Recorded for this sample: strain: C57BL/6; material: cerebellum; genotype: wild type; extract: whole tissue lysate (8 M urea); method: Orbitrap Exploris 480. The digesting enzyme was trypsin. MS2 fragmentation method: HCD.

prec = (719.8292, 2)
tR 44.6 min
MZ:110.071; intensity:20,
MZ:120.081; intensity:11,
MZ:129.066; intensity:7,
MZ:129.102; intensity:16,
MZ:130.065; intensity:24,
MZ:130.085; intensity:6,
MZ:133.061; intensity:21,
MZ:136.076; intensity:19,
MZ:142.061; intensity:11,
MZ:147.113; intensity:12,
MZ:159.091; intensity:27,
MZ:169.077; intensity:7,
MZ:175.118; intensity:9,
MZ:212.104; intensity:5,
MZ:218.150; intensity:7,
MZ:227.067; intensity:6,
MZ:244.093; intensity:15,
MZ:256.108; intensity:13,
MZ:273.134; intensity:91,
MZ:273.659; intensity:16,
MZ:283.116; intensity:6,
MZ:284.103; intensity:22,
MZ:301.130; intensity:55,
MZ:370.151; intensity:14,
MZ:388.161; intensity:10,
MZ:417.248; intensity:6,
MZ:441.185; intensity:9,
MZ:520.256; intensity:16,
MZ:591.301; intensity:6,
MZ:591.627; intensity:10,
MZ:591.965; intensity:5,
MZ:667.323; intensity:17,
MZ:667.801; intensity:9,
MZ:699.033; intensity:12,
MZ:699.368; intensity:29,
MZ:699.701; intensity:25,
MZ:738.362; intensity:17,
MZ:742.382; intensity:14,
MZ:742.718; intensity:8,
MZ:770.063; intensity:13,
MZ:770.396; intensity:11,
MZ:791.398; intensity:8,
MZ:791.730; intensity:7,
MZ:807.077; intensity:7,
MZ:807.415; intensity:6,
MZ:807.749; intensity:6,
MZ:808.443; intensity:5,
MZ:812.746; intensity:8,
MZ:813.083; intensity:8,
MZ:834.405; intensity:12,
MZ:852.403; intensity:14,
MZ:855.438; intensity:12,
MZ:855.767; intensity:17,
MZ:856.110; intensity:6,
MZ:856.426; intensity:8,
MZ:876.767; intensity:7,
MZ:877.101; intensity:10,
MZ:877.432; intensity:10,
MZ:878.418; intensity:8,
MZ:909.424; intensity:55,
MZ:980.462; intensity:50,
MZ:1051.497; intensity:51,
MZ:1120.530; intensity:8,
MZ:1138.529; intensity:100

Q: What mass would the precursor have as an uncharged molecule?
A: 1437.644 Da, the result of (m/z minus 1.00728) times 2.

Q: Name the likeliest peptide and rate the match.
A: NWSAAGNAFCQAAK, high, 99%

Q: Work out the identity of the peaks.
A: 1138.529 -> y12 | 273.134 -> a2 | 301.130 -> b2 | 909.424 -> y9 | 1051.497 -> y11 | 980.462 -> y10 | 159.091 -> W immonium | 284.103 -> b2-17 | 738.362 -> y7 | 667.323 -> y6 | 520.256 -> y5 | 129.102 -> y1-18 | 852.403 -> y8 | 370.151 -> b3-18 | 147.113 -> y1 | 120.081 -> F immonium | 388.161 -> b3 | 441.185 -> b4-18 | 1120.530 -> y12-18 | 129.066 -> internal AG | 218.150 -> y2 | 417.248 -> y4 | 283.116 -> b2-18 | 130.085 -> y1-17

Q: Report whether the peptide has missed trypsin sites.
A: Count: 0.

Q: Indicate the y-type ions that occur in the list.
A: y1, y2, y4, y5, y6, y7, y8, y9, y10, y11 and y12.

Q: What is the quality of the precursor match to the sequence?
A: Calc. m/z 719.8302, error -1.4 ppm.

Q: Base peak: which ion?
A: The peak at m/z 1138.529 belongs to y12, i.e. the last 12 residues (SAAGNAFCQAAK), charge 1+.